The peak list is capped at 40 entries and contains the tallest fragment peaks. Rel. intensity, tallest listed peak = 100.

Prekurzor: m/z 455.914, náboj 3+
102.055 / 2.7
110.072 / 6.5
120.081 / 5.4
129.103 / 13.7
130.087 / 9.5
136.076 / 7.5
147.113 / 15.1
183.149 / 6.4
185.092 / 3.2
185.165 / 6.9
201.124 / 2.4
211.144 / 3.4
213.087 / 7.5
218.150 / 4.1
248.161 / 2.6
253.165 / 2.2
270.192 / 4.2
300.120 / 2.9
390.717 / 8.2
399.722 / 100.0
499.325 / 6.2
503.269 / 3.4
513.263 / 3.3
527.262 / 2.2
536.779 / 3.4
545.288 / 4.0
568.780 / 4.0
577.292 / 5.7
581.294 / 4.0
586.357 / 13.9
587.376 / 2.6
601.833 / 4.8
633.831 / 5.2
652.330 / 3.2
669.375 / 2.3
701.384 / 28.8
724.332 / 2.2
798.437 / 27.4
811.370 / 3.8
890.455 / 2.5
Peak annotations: 102.06 = imm(E); 129.10 = y1-H2O; 130.09 = y1-NH3; 147.11 = y1; 185.17 = a2; 248.16 = y2; 513.26 = y8++; 545.29 = y9-CH4SO++; 568.78 = y9-NH3++; 577.29 = y9++; 601.83 = y10-CH4SO++; 633.83 = y10++; 811.37 = y6
Best match: VLQTLREM(+15.99)MTK
Confidence: uncertain
Other contenders: VLQTLREMM(+15.99)TK [uncertain]
The peaks do not settle the modification site.
Protein match: Inositol 1,4,5-trisphosphate-gated calcium channel ITPR1 (Itpr1, P11881)
Position in protein: 1674-1684
Taxon: Mus musculus

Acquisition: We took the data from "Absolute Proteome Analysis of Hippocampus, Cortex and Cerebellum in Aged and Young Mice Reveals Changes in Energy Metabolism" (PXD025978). This sample is of Mus musculus origin. Digestion protease: trypsin. These are HCD spectra acquired on Q Exactive HF.